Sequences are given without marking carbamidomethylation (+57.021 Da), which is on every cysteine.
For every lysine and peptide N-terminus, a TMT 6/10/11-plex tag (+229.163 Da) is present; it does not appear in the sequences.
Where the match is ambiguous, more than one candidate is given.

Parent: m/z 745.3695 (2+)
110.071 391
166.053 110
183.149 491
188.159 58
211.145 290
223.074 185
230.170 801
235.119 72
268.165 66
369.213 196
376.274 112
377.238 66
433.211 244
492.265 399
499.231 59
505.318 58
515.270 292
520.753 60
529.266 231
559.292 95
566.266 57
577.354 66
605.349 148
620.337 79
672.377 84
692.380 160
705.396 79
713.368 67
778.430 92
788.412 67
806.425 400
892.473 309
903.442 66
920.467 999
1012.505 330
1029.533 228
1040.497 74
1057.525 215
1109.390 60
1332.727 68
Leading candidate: FDLSNNHPLGM(ox)
Estimated confidence: 98%
Modifications: oxidation on M11
Formula: C62[13C]4H101N16[15N]O20S
Error: +0.7 ppm
Explained intensity: 82%
Bond coverage: 9 of 10
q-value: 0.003
Precursor neutral mass: 1488.724 Da
Order not fixed by the main ion series: P8-L9
Fragment annotation: y1+ = 166.053; y2+ = 223.074; y4+ = 433.211; b1+ = 377.238; b2+ = 492.265; b3+ = 605.349; b4+ = 692.380; b5+ = 806.425; b6+ = 920.467; b7+ = 1057.525; b7++ = 529.266; y4-CH4SO+ = 369.213; b5-H2O+ = 788.412; b6-NH3+ = 903.442; b7-NH3+ = 1040.497; b7-NH3++ = 520.753; a3+ = 577.354; a5+ = 778.430; a6+ = 892.473; a7+ = 1029.533; prec-CH4SO++ = 713.368; int PL-CO = 183.149; int PL = 211.145; int HP = 235.119; int PLG = 268.165; H immonium = 110.071; cleaved tag = 230.170

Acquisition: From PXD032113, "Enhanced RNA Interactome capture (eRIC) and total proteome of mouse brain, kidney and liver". Source species: Mus musculus. Recorded for this sample: strain: C57BL/6J; genotype: wild type. The digestion used trypsin. Instrument = Orbitrap Fusion Lumos.